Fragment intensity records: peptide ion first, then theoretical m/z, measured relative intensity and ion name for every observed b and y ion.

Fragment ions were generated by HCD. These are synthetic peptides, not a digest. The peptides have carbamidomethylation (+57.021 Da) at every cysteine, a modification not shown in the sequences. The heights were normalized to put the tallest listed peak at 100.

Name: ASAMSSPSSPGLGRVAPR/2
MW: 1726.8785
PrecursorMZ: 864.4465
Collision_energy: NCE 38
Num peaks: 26
159.076 26 b2
175.119 47 y1
230.114 60 b3
272.172 53 y2
343.209 34 y3
361.154 19 b4
442.277 38 y4
448.186 13 b5
461.783 51 y9 2+
505.299 26 y10 2+
535.218 4 b6
597.341 100 y12 2+
640.857 43 y13 2+
655.400 11 y6
684.373 34 y14 2+
749.893 26 y15 2+
785.412 21 y16 2+
828.928 23 y17 2+
922.558 47 y9
1009.590 11 y10
1096.622 13 y11
1193.675 64 y12
1280.707 17 y13
1286.616 11 b14
1367.739 21 y14
1456.721 11 b16

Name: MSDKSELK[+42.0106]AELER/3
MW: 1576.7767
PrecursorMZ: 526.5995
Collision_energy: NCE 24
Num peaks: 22
175.119 4 y1
219.080 4 b2
304.162 4 y2
309.166 3 y5 2+
394.219 11 y6 2+
396.184 2 b7 2+
417.246 13 y3
450.761 3 y7 2+
481.237 21 b8 2+
516.755 8 b9 2+
546.288 23 y4
581.276 3 b10 2+
617.325 55 y5
622.846 5 y10 2+
678.276 6 b6
680.359 25 y11 2+
723.875 100 y12 2+
787.431 9 y6
791.360 12 b7
961.466 3 b8
1032.503 2 b9
1116.589 2 y9

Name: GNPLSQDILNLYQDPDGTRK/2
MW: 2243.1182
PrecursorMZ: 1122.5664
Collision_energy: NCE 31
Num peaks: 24
147.113 2 y1
172.072 9 b2
269.124 23 b3
382.208 10 b4
404.262 2 y3
461.283 44 y4
469.241 7 b5
673.363 100 y6
712.326 5 b7
788.390 11 y7
825.410 7 b8
916.448 15 y8
931.966 7 y16 2+
938.494 4 b9
1037.034 20 y18 2+
1079.512 25 y9
1165.621 4 b11
1192.596 11 y10
1306.639 26 y11
1419.723 25 y12
1532.807 10 y13
1647.834 9 y14
1775.892 5 y15
1862.924 9 y16

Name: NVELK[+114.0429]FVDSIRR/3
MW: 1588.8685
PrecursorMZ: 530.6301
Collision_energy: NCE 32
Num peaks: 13
175.119 6 y1
214.119 11 b2
266.172 6 y4 2+
323.685 1 y5 2+
343.161 4 b3
373.219 2 y6 2+
446.754 11 y7 2+
531.336 10 y4
567.823 15 y8 2+
624.365 30 y9 2+
646.363 1 y5
688.886 100 y10 2+
738.420 8 y11 2+

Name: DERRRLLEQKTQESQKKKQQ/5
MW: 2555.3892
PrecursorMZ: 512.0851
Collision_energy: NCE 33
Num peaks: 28
147.076 100 y1
201.093 5 b3 2+
245.077 3 b2
266.166 3 y4 2+
275.135 6 y2
330.214 2 y5 2+
335.189 5 y8 3+
356.868 6 b8 3+
357.194 3 b5 2+
399.555 8 b9 3+
403.230 8 y3
411.558 8 y10 3+
437.759 13 y7 2+
442.253 37 b10 3+
454.256 5 y11 3+
475.936 10 b11 3+
496.942 5 y12 3+
502.280 26 y8 2+
531.325 13 y4
534.799 19 b8 2+
561.636 7 b13 3+
566.309 16 y9 2+
598.828 22 b9 2+
616.833 28 y10 2+
633.333 13 b15 3+
659.420 6 y5
662.876 15 b10 2+
885.466 3 b14 2+

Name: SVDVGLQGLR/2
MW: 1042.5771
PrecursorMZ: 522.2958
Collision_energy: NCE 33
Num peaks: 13
175.119 7 y1
187.108 57 b2
288.203 1 y2
302.135 53 b3
345.224 11 y3
371.732 1 y7 2+
401.203 2 b4
458.225 1 b5
473.283 16 y4
586.367 11 y5
643.389 89 y6
742.457 30 y7
857.484 100 y8